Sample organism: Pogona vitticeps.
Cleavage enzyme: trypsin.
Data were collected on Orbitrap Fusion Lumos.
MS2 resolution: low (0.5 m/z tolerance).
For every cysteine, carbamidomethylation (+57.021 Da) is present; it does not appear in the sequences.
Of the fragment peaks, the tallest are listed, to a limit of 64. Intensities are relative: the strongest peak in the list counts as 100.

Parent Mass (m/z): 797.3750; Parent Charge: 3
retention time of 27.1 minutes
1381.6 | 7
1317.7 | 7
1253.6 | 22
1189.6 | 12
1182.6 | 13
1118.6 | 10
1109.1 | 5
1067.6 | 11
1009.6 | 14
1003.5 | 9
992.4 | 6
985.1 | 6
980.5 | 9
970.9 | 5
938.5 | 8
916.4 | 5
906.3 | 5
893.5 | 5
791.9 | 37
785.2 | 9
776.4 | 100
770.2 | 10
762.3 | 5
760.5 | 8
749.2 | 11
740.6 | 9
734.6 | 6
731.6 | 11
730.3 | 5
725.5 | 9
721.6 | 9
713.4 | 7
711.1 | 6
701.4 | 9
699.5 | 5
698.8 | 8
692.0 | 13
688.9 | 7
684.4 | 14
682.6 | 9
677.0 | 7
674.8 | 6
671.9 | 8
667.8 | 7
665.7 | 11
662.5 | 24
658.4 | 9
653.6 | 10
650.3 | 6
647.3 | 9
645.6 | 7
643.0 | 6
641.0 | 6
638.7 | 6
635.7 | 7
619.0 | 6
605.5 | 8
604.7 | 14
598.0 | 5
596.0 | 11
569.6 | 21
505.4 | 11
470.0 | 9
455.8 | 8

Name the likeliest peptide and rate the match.
TAQTRENHAKADSSVSQEQM(+15.99)R
ID confidence: 0.99

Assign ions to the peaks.
b(8)++ 470.0 | b(9)++ 505.4 | b(10)++ 569.6 | b(11)-H2O++ 596.0 | b(12)-H2O++ 653.6 | b(12)++ 662.5 | y(12)-H2O++ 682.6 | y(6)-H2O 776.4 | y(7) 893.5 | b(8) 938.5 | y(8) 980.5 | b(9) 1009.6 | y(9) 1067.6 | y(10) 1182.6 | y(11) 1253.6 | y(12) 1381.6

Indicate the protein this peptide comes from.
Protein kinase C and casein kinase substrate in neurons protein 3 isoform X1 (PACSIN3, A0ABM5F9P9), residues 187 to 207.

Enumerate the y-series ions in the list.
y7, y8, y9, y10, y11 and y12.

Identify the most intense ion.
m/z 776.4 represents y(6)-H2O, namely the last 6 residues (SQEQMR), charge 1+ after loss of water.

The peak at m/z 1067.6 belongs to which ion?
The identity of the m/z 1067.6 peak is y(9): the last 9 residues (SSVSQEQMR), charge 1+.